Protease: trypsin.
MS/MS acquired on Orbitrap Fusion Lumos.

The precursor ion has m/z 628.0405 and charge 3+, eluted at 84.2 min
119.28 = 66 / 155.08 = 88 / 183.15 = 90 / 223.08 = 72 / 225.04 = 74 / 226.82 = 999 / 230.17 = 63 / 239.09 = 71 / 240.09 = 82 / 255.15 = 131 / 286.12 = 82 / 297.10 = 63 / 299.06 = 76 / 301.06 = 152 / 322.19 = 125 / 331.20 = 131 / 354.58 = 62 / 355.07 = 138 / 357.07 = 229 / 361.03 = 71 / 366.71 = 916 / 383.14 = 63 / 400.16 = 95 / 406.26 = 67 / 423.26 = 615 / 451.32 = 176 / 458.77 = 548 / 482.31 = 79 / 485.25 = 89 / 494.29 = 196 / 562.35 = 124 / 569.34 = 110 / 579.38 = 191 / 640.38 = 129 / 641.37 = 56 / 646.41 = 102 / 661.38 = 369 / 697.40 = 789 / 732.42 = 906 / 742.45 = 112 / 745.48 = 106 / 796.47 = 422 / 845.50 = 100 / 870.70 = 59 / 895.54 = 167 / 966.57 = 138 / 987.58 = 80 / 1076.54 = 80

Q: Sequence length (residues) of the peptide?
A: 17 amino acid residues.

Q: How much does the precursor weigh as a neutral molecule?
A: Taking the proton mass 1.00728 off the m/z and then multiplying by 3 gives 1881.100 Da.

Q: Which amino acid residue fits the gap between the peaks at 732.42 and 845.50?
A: For a gap of 113.08, the match is leucine or isoleucine (L/I), with residue mass 113.08.

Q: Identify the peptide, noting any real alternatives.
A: [TMTpro]-TPSAALAAVVGASPLPR
ID confidence: firm, 99%

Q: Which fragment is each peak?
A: 482.31 y4, 569.34 y5, 640.38 y6, 697.40 y7, 796.47 y8, 895.54 y9, 966.57 y10, 406.26 b1, 661.38 b4, 732.42 b5, 845.50 b6, 987.58 b8, 255.15 y2-17, 562.35 a3

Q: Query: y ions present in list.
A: y4, y5, y6, y7, y8, y9 and y10.